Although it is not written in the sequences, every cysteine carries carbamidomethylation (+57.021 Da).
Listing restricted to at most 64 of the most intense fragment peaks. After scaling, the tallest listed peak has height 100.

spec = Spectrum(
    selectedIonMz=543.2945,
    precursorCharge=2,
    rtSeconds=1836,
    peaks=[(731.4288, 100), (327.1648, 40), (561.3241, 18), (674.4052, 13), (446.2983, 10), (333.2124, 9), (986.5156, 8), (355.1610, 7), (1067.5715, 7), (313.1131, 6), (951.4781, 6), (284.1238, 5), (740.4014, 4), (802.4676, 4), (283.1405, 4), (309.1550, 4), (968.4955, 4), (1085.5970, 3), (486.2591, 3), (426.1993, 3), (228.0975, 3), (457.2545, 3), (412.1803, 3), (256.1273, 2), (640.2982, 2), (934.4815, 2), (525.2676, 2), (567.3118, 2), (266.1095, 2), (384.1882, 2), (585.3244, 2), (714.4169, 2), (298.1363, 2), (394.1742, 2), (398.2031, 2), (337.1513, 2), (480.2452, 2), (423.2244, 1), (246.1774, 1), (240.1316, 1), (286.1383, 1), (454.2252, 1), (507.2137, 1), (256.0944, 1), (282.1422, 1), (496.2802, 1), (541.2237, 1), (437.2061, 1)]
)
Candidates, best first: {"VN(-17.03)SAGLDLSVK": "75%", "something unlisted": "25%"}
Measured neutral mass: 1084.574 Da
Assignments: {"246.18": "y2", "256.09": "int N(-17.03)SA", "256.13": "a3", "266.11": "b3-H2O", "284.12": "b3", "286.14": "int GLD", "313.11": "int N(-17.03)SAG", "327.16": "a4", "333.21": "y3", "337.15": "b4-H2O", "355.16": "b4", "384.19": "a5", "394.17": "b5-H2O", "412.18": "b5", "446.30": "y4", "525.27": "b6", "561.32": "y5", "640.30": "b7", "674.41": "y6", "731.43": "y7", "802.47": "y8", "968.50": "y10-H2O", "986.52": "y10"}

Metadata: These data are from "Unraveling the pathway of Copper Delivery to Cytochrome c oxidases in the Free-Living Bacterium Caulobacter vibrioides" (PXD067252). Taxonomy: Caulobacter vibrioides NA1000. The sample: strain: NA1000; material: whole cells. The proteins had been digested by trypsin. Instrument | timsTOF Pro.